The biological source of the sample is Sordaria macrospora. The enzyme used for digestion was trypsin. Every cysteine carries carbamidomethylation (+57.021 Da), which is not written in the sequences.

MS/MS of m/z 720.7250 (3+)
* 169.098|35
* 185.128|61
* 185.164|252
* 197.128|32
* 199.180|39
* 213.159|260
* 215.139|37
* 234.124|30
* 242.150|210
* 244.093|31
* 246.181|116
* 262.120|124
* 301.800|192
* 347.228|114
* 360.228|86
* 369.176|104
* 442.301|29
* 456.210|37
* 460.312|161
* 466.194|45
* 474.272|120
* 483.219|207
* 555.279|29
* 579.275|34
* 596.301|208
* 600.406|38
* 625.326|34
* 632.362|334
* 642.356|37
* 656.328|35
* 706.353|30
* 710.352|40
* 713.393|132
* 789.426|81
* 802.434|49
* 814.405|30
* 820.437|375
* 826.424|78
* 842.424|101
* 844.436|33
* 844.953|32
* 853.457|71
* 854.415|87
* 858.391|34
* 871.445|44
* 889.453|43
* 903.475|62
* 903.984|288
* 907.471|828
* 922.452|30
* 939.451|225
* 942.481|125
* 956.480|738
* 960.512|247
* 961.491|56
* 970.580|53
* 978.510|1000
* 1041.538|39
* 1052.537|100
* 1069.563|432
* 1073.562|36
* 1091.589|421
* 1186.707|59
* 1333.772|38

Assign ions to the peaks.
y2 +VK at 246.181, y3 +T at 347.228, y4 +L at 460.312, y6 +GD at 632.362, y8 +TS at 820.437, y9 +S at 907.471, y10 +A at 978.510, y11 +L at 1091.589, b2 +VL at 213.159, b3 +F at 360.228, b4 +N at 474.272, b6 +PA at 642.356, b7 +A at 713.393, b9 +EN at 956.480, b10 +I at 1069.563, y4-18 at 442.301, y8-18 at 802.434, y9-18 at 889.453, y10-17 at 961.491, b6-17 at 625.326, b9-17 at 939.451, b10-17 at 1052.537, a2 at 185.164, int PA at 169.098, int LA at 185.128, int LT-18 at 197.128, int LT at 215.139, int FN-28 at 234.124, int EN at 244.093, int FN at 262.120, int PAAE at 369.176, int PAAEN at 483.219, int PAAENI at 596.301

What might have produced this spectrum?
  VLFNPAAENILASTSGDLTVK	99%

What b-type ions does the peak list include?
b2, b3, b4, b6, b7, b9 and b10.

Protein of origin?
Coronin (SMACR_02227, A0A8S8ZN49), residues 143 to 163.

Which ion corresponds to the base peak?
m/z 978.510 corresponds to y10, i.e. the last 10 residues (ASTSGDLTVK), charge 1+.